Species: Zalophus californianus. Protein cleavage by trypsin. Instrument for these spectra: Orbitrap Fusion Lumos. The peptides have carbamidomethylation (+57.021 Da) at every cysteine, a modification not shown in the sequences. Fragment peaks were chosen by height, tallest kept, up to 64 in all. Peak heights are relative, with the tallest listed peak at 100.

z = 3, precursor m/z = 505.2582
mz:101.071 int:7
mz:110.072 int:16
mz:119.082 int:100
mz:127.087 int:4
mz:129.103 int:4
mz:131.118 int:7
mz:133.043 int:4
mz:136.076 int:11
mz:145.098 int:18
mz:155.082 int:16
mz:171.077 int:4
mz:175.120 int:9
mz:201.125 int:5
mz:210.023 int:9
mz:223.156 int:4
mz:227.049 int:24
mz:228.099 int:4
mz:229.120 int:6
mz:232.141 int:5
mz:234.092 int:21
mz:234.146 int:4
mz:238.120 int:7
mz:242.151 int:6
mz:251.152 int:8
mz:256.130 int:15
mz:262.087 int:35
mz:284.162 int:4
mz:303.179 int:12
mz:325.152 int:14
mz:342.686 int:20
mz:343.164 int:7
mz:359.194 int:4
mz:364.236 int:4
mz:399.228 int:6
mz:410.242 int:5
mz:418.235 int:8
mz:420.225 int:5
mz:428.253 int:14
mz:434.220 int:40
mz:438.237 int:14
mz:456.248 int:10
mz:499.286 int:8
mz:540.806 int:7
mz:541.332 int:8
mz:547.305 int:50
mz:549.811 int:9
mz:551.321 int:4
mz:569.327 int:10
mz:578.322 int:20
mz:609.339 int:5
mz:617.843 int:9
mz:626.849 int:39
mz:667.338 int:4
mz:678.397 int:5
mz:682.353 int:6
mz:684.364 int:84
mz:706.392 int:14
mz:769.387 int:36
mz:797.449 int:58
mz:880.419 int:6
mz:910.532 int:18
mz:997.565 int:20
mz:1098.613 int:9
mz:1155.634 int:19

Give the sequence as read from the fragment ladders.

Precursor m/z 505.2582, charge 3+, neutral mass 1512.753 Da.

With water plus a proton (19.018) as the starting point, the y ladder from the C-terminus reads:
y1 175.120: +156.102 = R
y2 232.141: +57.021 = G
y3 303.179: +71.038 = A
y4 434.220: +131.041 = M
y5 547.305: +113.085 = L/I
y6 684.364: +137.059 = H
y7 797.449: +113.085 = L/I
y8 910.532: +113.083 = L/I
y9 997.565: +87.033 = S
y10 1098.613: +101.048 = T
y11 1155.634: +57.021 = G
Delta mass, final y ion to intact peptide (MH+): 358.13 = an open gap

So far the sequence reads [358.13 Da]GTSLLHLMAGR, with masses in place of the unread parts. Read L as L or I.

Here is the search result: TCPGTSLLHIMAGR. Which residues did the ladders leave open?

TC[Carbamidomethyl]P weighs 358.131, for the gap of 358.13.
The whole peptide comes to 1512.754 Da, against 1512.753 measured.

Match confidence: 0.99
Peak assignments: 175.120 = y1 +R; 232.141 = y2 +G; 303.179 = y3 +A; 434.220 = y4 +M; 547.305 = y5 +I; 684.364 = y6 +H; 342.686 = y6 2+; 797.449 = y7 +L; 399.228 = y7 2+; 910.532 = y8 +L; 997.565 = y9 +S; 499.286 = y9 2+; 1098.613 = y10 +T; 549.811 = y10 2+; 1155.634 = y11 +G; 578.322 = y11 2+; 626.849 = y12 2+ +P; 418.235 = y12 3+; 262.087 = b2 +TC; 667.338 = y6-NH3; 540.806 = y10-H2O 2+; 617.843 = y12-H2O 2+; 234.092 = a2; 127.087 = int. PG-CO; 155.082 = int. PG; 201.125 = int. SL; 223.156 = int. LH-CO; 238.120 = int. PGT-H2O; 251.152 = int. LH; 256.130 = int. PGT; 343.164 = int. PGTS; 359.194 = int. GTSL; 364.236 = int. LLH; 456.248 = int. PGTSL; 110.072 = immonium H; 133.043 = immonium C(cam)